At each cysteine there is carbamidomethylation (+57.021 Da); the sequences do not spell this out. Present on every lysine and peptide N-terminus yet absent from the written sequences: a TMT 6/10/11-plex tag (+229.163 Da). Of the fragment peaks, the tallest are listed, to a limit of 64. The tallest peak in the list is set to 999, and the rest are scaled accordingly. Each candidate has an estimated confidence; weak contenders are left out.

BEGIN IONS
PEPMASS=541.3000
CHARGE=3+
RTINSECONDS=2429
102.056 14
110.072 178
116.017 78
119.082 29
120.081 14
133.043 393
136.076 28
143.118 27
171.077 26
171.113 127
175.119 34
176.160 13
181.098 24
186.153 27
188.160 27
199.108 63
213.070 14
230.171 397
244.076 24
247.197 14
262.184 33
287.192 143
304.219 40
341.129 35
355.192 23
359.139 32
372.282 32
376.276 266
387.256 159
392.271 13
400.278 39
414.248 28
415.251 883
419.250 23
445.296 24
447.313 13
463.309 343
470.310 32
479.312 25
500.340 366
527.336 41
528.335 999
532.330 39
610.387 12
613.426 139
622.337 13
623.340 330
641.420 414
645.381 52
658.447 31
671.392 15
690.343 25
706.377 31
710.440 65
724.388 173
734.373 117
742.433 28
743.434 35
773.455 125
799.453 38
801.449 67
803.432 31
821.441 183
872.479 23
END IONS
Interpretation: GQLLCPTCSK
Reliability: 99%
Modified residues: only the fixed ones | Elemental formula: C63[13C]8H122N16[15N]2O20S2 | Share of listed intensity explained: 81% | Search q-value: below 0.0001 | Protein match: LIM and cysteine-rich domains protein 1 (Lmcd1, Q8VEE1) | Protein positions: 352-361 | Taxon: Mus musculus | Order not shown by the fragments: none
Matched peaks: 376.276 y1, 463.309 y2, 623.340 y3, 724.388 y4, 821.441 y5, 287.192 b1, 415.251 b2, 528.335 b3, 641.420 b4, 801.449 b5, 445.296 y2-18, 706.377 y4-18, 803.432 y5-18, 387.256 a2, 500.340 a3, 613.426 a4, 773.455 a5, 171.113 int PT-28, 181.098 int PT-18, 199.108 int PT, 341.129 int CPT-18, 359.139 int CPT, 133.043 Imm-C(cam), 230.171 tag ion

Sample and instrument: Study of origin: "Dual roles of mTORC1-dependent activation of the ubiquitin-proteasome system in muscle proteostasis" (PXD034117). The sample was taken from Mus musculus. Recorded for this sample: material: skeletal muscle. Protease: trypsin. Data acquired on Q Exactive HF.